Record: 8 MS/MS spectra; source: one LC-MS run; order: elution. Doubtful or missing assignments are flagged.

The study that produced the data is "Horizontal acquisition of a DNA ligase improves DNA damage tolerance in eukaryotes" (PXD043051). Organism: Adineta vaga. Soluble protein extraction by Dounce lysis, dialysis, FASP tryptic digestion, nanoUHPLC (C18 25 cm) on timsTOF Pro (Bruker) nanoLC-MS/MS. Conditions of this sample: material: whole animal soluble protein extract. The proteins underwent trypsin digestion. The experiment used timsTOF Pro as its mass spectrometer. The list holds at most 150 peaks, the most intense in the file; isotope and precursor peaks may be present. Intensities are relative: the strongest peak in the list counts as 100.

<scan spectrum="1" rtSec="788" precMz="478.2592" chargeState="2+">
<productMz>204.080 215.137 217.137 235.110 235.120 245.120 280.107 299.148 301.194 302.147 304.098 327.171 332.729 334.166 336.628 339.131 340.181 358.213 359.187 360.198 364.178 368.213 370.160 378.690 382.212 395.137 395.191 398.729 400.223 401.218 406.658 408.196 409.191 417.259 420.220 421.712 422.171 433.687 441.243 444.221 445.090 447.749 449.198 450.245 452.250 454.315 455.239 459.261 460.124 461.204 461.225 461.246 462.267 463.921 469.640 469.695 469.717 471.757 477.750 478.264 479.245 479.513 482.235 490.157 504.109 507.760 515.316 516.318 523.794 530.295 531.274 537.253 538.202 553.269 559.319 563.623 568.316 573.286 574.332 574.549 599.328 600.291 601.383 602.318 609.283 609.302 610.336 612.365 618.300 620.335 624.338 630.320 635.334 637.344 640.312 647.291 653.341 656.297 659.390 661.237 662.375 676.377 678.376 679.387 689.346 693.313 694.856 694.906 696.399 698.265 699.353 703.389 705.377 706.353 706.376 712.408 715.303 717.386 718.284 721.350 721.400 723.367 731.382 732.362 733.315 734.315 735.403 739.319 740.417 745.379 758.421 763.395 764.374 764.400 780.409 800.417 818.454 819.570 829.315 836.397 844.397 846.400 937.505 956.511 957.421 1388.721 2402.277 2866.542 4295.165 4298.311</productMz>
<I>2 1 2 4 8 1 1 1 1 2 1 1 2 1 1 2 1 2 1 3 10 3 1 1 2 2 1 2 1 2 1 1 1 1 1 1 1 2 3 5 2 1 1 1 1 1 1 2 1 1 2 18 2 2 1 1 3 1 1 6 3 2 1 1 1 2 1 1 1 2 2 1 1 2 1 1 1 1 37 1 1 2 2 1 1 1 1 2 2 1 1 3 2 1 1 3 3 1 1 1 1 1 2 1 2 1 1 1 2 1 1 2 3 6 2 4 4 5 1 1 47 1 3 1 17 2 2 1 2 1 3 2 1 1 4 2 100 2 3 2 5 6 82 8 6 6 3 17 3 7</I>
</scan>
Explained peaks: 360.198 = y4; 461.246 = y5 +T; 574.332 = y6 +L; 721.400 = y7 +F; 818.454 = y8 +P; 235.120 = b2 +HP; 653.341 = b6; 327.171 = b6²⁺; 444.221 = y5-NH3; 703.389 = y7-H2O; 401.218 = y8-NH3²⁺; 364.178 = b3-H2O; 635.334 = b6-H2O; 763.395 = b8-H2O; 215.137 = internal LT; 358.213 = internal PFL; 459.261 = internal PFLT; 764.400 = b8-H2O isotope
Proposed peptide: HPFLTGAGR
Confidence in the match: high
Could also be: n/a
Explained intensity: 40%
Bonds covered: 6 of 8
Measured neutral mass: 954.504 Da
Order not fixed by the main ion series: A7-R9

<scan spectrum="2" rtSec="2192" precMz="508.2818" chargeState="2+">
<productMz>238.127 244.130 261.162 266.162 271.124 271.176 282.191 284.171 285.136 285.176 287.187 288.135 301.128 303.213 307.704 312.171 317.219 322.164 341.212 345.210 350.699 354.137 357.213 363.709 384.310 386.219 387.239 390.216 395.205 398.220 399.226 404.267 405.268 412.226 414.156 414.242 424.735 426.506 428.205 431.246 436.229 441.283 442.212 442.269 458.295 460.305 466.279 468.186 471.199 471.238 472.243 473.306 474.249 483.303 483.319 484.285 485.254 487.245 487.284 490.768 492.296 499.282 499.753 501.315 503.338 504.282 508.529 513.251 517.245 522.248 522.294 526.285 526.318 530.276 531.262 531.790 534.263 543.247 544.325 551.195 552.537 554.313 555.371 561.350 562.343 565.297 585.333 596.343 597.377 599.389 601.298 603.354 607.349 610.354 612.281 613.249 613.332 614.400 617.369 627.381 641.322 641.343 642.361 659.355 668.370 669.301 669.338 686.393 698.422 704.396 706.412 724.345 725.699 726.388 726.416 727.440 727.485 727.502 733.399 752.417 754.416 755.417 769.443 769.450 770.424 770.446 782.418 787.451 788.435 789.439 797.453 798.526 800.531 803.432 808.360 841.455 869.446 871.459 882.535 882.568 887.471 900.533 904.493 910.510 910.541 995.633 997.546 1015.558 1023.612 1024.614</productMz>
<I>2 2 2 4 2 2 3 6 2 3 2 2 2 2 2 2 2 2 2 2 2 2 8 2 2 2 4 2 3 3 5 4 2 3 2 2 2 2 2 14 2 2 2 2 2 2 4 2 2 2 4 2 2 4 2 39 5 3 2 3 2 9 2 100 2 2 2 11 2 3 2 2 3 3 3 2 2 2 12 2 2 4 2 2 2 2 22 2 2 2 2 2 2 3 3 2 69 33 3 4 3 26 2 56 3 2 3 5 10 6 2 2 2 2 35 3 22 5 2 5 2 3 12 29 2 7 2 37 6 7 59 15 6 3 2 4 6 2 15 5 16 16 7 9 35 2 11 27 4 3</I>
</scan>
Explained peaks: 284.171 = y2 +HK; 431.246 = y3 +F; 544.325 = y4 +L; 659.355 = y5 +D; 787.451 = y6 +K; 900.533 = y7 +L; 357.213 = b3 +DLK; 472.243 = b4 +D; 585.333 = b5 +L; 869.446 = b7 +FH; 266.162 = y2-H2O; 526.318 = y4-H2O; 641.343 = y5-H2O; 769.443 = y6-H2O; 770.424 = y6-NH3; 882.535 = y7-H2O; 841.455 = a7; 499.282 = precursor-H2O²⁺; 1015.558 = precursor; 398.220 = internal LFH; 504.282 = internal KDLF; 513.251 = internal DLFH; 770.446 = y6-H2O isotope
Proposed peptide: DLKDLFHK
Confidence in the match: high
Could also be: n/a
Explained intensity: 28%
Bonds covered: 7 of 7
Measured neutral mass: 1014.549 Da
Order not fixed by the main ion series: none
Probable co-eluting peptide: RVVEEIAIIPTKR (3+, m/z 508.65): 303.213 = y2; 501.315 = y4; 613.332 = b5; 614.400 = y5; 726.416 = b6; 727.485 = y6; 797.453 = b7; 798.526 = y7; 910.541 = b8

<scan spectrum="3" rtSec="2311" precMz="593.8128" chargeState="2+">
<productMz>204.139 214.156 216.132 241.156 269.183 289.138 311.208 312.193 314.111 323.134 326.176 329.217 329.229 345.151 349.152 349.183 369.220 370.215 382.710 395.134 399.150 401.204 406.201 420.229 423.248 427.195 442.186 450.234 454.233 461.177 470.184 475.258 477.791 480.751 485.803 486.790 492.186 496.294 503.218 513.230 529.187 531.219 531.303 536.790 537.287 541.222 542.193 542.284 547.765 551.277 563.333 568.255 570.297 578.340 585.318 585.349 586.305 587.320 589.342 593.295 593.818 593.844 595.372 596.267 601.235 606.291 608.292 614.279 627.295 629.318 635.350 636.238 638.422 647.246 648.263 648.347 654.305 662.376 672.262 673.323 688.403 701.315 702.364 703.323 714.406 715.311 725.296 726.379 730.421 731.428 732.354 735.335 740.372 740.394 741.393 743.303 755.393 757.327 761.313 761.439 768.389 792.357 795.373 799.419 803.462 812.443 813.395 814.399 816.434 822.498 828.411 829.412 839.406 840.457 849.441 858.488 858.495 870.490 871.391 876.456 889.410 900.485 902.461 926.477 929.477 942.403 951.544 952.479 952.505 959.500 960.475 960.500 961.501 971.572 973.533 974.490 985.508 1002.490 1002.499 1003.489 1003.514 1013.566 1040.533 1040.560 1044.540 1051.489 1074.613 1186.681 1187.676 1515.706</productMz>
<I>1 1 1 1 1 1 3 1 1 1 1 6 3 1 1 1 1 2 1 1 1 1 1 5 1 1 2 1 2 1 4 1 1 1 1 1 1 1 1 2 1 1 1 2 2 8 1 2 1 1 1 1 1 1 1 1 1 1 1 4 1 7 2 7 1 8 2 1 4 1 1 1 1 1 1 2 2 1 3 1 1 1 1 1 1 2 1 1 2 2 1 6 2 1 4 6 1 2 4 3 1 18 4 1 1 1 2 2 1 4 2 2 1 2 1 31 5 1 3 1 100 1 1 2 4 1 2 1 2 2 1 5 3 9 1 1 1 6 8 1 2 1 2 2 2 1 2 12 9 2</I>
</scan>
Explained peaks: 420.229 = y4; 606.291 = y6 +GE; 735.335 = y7 +E; 792.357 = y8 +G; 889.410 = y9 +P; 1002.490 = y10 +L; 871.391 = y9-H2O; 541.222 = internal PGEGEA; 1003.489 = y10 isotope
Proposed peptide: ALLPGEGEAMAK
Confidence in the match: fairly high
Could also be: n/a
Explained intensity: 34%
Bonds covered: 6 of 11
Measured neutral mass: 1185.611 Da
Order not fixed by the main ion series: A1-L2, G7-E8, A9-K12

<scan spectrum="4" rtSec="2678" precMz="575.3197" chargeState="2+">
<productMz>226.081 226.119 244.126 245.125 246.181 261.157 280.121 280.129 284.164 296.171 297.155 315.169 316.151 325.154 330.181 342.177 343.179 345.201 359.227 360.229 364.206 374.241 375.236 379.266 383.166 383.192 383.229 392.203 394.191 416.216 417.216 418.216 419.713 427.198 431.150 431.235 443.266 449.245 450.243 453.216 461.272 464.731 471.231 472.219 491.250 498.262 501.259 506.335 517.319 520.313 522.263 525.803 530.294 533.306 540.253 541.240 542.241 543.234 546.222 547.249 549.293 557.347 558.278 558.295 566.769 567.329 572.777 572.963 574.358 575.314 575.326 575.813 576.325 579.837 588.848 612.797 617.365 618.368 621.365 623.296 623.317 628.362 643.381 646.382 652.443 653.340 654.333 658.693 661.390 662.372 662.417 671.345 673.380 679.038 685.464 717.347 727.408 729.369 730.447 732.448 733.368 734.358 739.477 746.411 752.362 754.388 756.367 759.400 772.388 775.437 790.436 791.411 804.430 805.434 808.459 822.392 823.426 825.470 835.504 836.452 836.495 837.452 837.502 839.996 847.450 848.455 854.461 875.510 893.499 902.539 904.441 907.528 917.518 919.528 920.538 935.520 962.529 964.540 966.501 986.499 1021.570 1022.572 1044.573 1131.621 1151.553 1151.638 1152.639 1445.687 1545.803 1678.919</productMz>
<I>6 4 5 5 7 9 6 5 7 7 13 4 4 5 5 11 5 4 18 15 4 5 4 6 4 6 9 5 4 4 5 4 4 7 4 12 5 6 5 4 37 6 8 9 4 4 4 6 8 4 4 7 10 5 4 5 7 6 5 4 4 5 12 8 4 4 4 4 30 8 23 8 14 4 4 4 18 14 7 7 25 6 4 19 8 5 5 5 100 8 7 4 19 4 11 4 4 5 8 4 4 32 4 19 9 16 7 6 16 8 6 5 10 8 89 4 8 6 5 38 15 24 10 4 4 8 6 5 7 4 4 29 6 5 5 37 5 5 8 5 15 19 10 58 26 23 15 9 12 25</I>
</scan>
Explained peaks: 261.157 = y2 +NK; 461.272 = y4 +TV; 661.390 = y6 +SL; 808.459 = y7 +F; 907.528 = y8 +V; 1021.570 = y9 +N; 342.177 = b3 +QNV; 443.266 = y4-H2O; 643.381 = y6-H2O; 226.081 = b2-NH3; 325.154 = b3-NH3; 471.231 = b4-H2O; 472.219 = b4-NH3; 986.499 = b9-NH3; 575.314 = precursor²⁺; 297.155 = internal TVN-H2O; 315.169 = internal TVN; 343.179 = b3 isotope; 575.813 = precursor²⁺ isotope
Proposed peptide: QNVFSLTVNK
Confidence in the match: fairly high
Could also be: n/a
Explained intensity: 24%
Bonds covered: 6 of 9
Measured neutral mass: 1148.625 Da
Order not fixed by the main ion series: S5-L6, T7-V8, N9-K10

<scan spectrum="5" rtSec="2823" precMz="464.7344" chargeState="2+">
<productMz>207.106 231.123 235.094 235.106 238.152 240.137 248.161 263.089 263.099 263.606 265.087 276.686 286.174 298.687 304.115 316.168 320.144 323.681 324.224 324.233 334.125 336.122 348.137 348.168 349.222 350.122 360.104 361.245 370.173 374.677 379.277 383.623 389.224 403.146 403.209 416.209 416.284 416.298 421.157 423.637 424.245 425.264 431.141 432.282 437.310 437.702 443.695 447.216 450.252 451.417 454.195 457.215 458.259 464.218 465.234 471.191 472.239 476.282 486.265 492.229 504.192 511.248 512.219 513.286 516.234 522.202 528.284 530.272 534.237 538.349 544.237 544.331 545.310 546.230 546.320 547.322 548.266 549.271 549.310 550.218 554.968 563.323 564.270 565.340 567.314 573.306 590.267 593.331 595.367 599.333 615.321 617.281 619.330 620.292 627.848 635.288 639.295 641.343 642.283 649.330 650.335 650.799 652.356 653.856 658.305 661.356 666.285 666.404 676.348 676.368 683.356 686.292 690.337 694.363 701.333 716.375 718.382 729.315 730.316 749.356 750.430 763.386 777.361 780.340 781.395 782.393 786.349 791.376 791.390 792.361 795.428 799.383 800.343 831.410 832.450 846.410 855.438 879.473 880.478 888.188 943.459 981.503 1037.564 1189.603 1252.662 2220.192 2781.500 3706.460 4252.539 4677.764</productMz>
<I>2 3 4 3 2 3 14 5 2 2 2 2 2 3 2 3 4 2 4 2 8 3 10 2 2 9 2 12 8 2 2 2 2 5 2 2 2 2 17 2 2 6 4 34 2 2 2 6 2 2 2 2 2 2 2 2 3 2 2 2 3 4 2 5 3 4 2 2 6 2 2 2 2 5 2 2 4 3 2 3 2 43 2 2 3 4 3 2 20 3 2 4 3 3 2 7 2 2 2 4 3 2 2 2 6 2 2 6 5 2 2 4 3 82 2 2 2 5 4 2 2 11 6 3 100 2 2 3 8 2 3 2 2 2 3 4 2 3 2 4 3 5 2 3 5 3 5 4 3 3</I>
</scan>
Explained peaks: 248.161 = y2 +TK; 361.245 = y3 +L; 432.282 = y4 +A; 563.323 = y5 +M; 694.363 = y6 +M; 781.395 = y7 +S; 235.106 = b2 +FS; 545.310 = y5-H2O; 676.348 = y6-H2O; 763.386 = y7-H2O; 348.137 = b3-H2O; 550.218 = b5-H2O; 235.094 = internal MM-CO; 263.089 = internal MM; 286.174 = internal ALT; 316.168 = internal MAL; 334.125 = internal MMA; 350.122 = internal SMM; 421.157 = internal SMMA; 782.393 = y7 isotope
Proposed peptide: FSMMALTK
Confidence in the match: high
Could also be: n/a
Explained intensity: 49%
Bonds covered: 6 of 7
Measured neutral mass: 927.454 Da
Order not fixed by the main ion series: T7-K8

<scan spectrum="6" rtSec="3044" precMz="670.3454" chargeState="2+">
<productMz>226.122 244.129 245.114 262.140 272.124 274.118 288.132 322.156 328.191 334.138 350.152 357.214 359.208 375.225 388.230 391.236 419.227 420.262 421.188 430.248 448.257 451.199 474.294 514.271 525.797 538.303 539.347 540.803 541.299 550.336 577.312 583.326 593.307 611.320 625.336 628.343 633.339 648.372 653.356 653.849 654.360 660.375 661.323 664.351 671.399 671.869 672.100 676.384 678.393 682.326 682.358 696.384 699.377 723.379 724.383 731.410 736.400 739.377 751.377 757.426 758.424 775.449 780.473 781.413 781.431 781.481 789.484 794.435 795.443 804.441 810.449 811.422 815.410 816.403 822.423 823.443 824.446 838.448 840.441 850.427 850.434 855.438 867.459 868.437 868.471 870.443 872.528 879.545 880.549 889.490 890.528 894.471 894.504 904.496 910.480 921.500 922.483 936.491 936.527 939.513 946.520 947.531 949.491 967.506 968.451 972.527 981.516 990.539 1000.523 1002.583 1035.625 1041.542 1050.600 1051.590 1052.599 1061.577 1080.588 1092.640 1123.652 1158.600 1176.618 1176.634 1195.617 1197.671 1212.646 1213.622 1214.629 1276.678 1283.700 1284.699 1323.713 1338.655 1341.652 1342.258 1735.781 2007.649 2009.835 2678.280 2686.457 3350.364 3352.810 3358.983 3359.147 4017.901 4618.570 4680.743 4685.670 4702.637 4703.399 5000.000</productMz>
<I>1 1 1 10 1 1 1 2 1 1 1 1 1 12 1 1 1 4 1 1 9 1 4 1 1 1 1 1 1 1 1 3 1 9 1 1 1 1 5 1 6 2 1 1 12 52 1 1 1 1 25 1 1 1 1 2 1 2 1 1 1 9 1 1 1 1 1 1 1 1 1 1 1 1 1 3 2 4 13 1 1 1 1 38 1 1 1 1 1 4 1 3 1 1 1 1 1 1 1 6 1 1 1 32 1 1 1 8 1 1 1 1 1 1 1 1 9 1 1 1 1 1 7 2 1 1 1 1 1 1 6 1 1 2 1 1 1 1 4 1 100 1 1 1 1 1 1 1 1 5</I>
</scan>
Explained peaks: 550.336 = y4; 678.393 = y5 +Q; 775.449 = y6 +P; 388.230 = y6²⁺; 889.490 = y7 +N; 990.539 = y8 +T; 1176.618 = y9 +W; 350.152 = b2 +YW; 451.199 = b3 +T; 758.424 = y6-NH3; 972.527 = y8-H2O; 1158.600 = y9-H2O; 322.156 = a2
Proposed peptide: YWTNPQYLVR
Confidence in the match: fairly high
Could also be: n/a
Explained intensity: 6%
Bonds covered: 6 of 9
Measured neutral mass: 1338.676 Da
Order not fixed by the main ion series: Y7-R10

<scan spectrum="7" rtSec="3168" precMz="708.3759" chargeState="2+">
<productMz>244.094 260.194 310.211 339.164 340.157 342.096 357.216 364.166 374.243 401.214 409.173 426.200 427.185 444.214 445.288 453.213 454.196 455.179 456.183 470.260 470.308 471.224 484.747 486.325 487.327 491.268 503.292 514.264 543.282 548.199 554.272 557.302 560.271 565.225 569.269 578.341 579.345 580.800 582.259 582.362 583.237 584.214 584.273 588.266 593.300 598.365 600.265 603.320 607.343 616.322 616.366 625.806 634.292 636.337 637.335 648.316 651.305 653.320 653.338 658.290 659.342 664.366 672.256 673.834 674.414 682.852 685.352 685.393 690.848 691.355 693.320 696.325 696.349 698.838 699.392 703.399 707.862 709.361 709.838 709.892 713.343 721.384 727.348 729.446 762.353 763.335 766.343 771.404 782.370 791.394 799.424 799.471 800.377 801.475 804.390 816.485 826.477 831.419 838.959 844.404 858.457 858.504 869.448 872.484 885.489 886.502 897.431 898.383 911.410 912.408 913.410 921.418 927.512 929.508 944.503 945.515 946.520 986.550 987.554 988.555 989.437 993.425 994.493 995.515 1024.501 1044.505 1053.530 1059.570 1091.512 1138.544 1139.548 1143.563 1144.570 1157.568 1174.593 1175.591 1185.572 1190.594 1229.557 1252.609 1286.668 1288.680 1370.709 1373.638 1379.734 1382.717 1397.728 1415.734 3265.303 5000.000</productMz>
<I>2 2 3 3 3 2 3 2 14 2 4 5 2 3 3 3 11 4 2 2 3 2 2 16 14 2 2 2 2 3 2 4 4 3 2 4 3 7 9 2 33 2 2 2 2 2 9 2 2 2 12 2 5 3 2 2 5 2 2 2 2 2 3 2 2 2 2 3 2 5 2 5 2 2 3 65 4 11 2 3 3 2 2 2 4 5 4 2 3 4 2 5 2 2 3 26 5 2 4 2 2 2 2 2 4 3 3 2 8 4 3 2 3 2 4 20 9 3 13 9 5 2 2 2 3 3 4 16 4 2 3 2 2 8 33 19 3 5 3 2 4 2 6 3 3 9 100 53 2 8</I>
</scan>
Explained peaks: 260.194 = y2 +IK; 374.243 = y3 +N; 503.292 = y4 +E; 616.366 = y5 +L; 703.399 = y6 +S; 816.485 = y7 +I; 987.554 = y9 +GN; 600.265 = b6; 800.377 = b8 +IS; 357.216 = y3-NH3; 598.365 = y5-H2O; 685.393 = y6-H2O; 799.471 = y7-NH3; 582.259 = b6-H2O; 583.237 = b6-NH3; 696.325 = b7-NH3; 782.370 = b8-H2O; 1024.501 = b10-H2O; 1138.544 = b11-H2O; 1139.548 = b11-NH3; 1252.609 = b12-NH3; 470.260 = internal LENI; 988.555 = y9 isotope
Proposed peptide: NNISGNISLENIK
Confidence in the match: fairly high
Could also be: n/a
Explained intensity: 26%
Bonds covered: 7 of 12
Measured neutral mass: 1414.737 Da
Order not fixed by the main ion series: N1-S4, G5-N6, I12-K13

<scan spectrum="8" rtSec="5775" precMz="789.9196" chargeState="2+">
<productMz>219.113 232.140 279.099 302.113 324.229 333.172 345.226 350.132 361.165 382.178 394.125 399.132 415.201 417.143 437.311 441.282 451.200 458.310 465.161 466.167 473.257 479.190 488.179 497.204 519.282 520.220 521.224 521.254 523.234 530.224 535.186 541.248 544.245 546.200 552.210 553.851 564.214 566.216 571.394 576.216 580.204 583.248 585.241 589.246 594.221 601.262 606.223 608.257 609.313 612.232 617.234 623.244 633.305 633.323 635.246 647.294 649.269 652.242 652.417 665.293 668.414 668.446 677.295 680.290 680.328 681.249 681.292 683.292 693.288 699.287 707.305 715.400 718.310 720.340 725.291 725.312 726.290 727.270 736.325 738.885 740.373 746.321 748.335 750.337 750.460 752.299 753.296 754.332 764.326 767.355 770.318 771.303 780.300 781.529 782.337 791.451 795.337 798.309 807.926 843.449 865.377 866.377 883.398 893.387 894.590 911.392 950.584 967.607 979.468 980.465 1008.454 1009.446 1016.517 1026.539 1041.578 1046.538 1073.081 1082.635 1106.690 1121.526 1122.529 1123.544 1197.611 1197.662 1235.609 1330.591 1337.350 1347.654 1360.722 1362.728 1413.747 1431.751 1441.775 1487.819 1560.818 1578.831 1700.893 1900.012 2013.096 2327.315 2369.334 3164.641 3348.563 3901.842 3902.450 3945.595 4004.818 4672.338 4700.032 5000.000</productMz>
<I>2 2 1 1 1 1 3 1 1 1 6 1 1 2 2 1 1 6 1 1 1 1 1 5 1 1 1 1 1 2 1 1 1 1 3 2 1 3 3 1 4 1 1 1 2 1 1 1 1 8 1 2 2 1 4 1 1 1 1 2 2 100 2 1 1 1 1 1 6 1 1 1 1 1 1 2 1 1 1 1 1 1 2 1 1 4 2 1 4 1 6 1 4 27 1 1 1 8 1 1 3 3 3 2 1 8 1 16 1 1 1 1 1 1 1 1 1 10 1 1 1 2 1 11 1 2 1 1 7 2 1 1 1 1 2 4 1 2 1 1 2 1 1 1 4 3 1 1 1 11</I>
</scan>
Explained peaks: 345.226 = y3 +GIR; 458.310 = y4 +L; 571.394 = y5 +L; 668.446 = y6 +P; 911.392 = b8; 1008.454 = b9 +P; 1121.526 = b10 +L; 441.282 = y4-NH3; 893.387 = b8-H2O; 883.398 = a8; 1578.831 = precursor; 324.229 = internal PLL; 1122.529 = b10 isotope
Proposed peptide: LANC[Carbamidomethyl]M[Oxidation]PAHPLLGIR
Confidence in the match: low
Could also be: n/a
Measured neutral mass: 1577.825 Da